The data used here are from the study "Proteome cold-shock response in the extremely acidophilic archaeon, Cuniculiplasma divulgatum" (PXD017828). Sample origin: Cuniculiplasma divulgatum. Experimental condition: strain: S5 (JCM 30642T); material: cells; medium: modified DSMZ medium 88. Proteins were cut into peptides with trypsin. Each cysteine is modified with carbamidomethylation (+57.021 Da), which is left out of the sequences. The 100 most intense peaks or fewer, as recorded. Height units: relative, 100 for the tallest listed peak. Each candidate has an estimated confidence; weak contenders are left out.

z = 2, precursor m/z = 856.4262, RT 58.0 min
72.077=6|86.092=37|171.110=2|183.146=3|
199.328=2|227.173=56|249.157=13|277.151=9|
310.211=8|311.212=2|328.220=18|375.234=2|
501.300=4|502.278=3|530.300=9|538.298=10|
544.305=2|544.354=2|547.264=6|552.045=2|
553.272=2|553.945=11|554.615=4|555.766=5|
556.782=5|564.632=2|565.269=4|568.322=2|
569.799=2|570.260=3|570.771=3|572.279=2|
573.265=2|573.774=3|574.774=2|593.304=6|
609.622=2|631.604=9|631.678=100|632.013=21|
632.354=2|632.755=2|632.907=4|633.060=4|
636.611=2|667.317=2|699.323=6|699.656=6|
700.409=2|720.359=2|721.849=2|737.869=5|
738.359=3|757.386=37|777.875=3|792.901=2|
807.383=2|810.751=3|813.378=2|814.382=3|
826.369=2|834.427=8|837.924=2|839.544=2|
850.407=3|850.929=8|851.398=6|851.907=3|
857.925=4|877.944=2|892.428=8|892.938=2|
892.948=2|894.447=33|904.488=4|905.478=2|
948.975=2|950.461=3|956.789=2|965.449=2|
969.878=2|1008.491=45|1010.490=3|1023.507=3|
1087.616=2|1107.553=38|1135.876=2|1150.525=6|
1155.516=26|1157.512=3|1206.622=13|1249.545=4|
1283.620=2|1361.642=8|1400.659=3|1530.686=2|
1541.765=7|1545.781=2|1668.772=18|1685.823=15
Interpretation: no reliable match